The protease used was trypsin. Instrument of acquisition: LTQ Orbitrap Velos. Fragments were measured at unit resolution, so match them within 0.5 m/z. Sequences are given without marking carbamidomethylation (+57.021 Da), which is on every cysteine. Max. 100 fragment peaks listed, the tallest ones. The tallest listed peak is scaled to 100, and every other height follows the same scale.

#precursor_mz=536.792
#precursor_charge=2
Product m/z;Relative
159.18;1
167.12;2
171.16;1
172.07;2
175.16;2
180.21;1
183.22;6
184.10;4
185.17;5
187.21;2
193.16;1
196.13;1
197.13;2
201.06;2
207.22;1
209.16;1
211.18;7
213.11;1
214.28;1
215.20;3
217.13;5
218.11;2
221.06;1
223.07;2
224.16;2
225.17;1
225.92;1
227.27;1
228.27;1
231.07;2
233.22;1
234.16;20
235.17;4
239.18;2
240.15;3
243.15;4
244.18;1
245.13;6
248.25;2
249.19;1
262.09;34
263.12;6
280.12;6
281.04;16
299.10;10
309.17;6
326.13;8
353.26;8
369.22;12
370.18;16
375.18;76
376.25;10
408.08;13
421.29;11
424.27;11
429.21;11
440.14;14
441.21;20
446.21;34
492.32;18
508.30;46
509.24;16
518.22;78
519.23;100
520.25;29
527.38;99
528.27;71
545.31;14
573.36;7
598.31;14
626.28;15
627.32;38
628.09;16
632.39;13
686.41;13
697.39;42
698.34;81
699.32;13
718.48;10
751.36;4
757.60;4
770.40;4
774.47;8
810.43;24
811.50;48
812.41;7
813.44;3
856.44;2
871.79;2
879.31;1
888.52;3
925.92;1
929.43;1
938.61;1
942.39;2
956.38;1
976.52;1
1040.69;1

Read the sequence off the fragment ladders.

The precursor, m/z 536.792 with charge state 2+, has neutral mass 1071.569 Da.

With water plus a proton (19.018) as the starting point, the y ladder from the C-terminus reads:
y 185.17: +166.15 = a gap of unknown composition
y 299.10: +113.93 = N
y 370.18: +71.08 = A
y 441.21: +71.03 = A
y 627.32: +186.11 = a gap that fits W, or A + D, or E + G, or S + V (order open)
y 698.34: +71.02 = A
y 811.50: +113.16 = L/I
From the last y ion to the intact peptide (MH+): 261.08 = a gap that fits C(+57.02) + T, or F + N, or M(+15.99) + N (order open)

b ladder, read from the N-terminal end, beginning with a proton (1.007):
b2 262.09: +261.08 = a gap that fits C(+57.02) + T, or F + N, or M(+15.99) + N (order open)
b3 375.18: +113.09 = L/I
b4 446.21: +71.03 = A
b5 545.31: +99.10 = V
b6 632.39: +87.08 = S
b8 774.47: +142.08 = maybe A + A
b9 888.52: +114.05 = N
Last b ion to whole peptide (MH+, less water): 166.05 = a gap of unknown composition

Combined: (261.08 Da)LAVSAAN(166.15 Da). These steps give only the mass of each gap. Mass does not tell L from I, so L stands for either.

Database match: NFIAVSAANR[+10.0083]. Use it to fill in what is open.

261.08 Da is NF, whose residues add up to 261.111.
166.15 Da is R[+10.0083], whose residues add up to 166.109.
Total: 1071.570 Da calculated, 1071.569 Da from the precursor.

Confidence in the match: very high, 99%
Annotation: {"y1-18": 167.12, "y1": 185.17, "a2": 234.16, "b2-17": 245.13, "b2": 262.09, "y2-18": 281.04, "y2": 299.10, "y3": 370.18, "b3": 375.18, "b3+i": 376.25, "y4-17": 424.27, "b4-17": 429.21, "y4": 441.21, "b4": 446.21, "b5": 545.31, "y6": 627.32, "b6": 632.39, "b7-17": 686.41, "y7": 698.34, "y7+i": 699.32, "b8": 774.47, "y8": 811.50, "y8+i": 812.41, "b9": 888.52}